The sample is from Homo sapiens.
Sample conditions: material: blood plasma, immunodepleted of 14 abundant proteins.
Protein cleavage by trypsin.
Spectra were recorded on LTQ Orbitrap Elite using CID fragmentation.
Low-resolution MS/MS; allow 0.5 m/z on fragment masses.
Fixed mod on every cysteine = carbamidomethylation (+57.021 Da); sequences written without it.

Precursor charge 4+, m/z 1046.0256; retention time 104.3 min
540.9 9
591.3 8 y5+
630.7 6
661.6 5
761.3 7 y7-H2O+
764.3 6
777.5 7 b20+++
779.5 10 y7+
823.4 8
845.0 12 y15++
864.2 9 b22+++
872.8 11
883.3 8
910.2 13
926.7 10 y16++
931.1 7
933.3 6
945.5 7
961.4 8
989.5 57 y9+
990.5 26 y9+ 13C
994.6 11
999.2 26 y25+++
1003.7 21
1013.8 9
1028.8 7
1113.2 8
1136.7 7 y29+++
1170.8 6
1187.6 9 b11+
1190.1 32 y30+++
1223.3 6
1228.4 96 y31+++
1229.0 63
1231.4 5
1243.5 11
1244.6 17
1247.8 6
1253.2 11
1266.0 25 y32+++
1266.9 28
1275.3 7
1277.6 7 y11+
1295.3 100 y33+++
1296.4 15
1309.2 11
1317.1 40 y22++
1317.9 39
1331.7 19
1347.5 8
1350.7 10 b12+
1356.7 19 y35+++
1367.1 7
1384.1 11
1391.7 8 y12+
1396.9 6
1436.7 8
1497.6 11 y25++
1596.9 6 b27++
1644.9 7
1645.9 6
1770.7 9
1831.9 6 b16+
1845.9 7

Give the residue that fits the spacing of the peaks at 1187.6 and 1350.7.
The two peaks differ by 163.1; this matches tyrosine (Y), residue mass 163.1.

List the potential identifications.
  LGQSLDCNAEVYVVPWEKKIYPTVNCQPLGMISLMK (0.99)

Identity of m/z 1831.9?
The signal at m/z 1831.9 corresponds to b16+, namely the first 16 residues (LGQSLDCNAEVYVVPW), charge 1+.